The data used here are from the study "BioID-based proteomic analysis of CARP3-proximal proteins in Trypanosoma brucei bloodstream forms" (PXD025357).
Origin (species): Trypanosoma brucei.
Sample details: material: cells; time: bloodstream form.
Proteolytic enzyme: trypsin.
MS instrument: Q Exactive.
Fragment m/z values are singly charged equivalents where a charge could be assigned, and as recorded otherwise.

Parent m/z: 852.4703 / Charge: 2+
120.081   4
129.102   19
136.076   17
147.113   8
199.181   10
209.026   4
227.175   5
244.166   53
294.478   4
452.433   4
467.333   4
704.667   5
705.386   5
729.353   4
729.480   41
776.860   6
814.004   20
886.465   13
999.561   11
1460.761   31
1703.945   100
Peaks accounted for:
mz,ion
147.113,y1
244.166,y2
886.465,y8
999.561,y9
227.175,b2
705.386,b6
1460.761,b13
129.102,y1-H2O
199.181,a2
136.076,immonium Y
Proposed peptide: LLSYEVIADRDGKPK
Certainty: good
Next best: -
Mods: none
Explained intensity: 47%
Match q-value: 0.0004
Order not fixed by the main ion series: S3-V6, A8-K13